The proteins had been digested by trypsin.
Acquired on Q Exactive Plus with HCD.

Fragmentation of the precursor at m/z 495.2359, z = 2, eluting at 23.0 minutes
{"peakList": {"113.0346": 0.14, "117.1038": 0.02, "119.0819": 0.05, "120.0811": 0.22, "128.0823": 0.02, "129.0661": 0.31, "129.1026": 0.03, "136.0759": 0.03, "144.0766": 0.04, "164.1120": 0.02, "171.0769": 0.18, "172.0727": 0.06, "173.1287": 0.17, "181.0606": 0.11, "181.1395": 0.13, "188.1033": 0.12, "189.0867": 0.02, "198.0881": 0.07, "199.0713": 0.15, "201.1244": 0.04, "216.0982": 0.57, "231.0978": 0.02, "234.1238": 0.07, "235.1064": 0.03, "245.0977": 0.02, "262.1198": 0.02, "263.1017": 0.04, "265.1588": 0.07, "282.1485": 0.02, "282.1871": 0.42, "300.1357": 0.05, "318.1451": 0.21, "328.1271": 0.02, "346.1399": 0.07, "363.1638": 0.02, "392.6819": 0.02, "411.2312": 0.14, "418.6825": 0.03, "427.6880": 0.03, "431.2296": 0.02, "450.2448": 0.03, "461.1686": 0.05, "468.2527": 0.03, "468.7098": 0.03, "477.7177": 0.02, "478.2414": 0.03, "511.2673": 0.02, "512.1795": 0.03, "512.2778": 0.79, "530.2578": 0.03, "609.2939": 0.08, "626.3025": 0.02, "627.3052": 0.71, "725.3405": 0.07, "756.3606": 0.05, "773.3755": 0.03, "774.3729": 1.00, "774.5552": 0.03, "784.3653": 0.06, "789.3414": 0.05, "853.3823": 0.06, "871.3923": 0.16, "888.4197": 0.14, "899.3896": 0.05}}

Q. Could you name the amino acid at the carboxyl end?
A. R, that is, arginine.

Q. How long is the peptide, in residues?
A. It has 8 residues.

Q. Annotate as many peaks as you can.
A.
120.08: F immonium
164.11: y1-NH3
181.14: y1
188.10: a2
198.09: b2-H2O
199.07: b2-NH3
216.10: b2
231.10: int. TE
234.12: int. NF-CO
235.11: int. FD-CO
262.12: int. NF
263.10: int. FD
265.16: y2-NH3
282.19: y2
346.14: b3-NH3
363.16: b3
411.23: y3
461.17: b4-NH3
512.28: y4
609.29: y5-H2O
627.31: y5
756.36: y6-H2O
774.37: y6
871.39: y7-NH3
888.42: y7

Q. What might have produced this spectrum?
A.
1) TNFDTETR[+6.0201], probability 0.99

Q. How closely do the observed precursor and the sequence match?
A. The calculated value is m/z 495.2351, and the resulting error is +1.5 ppm.

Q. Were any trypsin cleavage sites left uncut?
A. There are none.

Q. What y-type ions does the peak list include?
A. y1, y2, y3, y4, y5, y6 and y7.

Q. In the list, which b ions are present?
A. b2 and b3.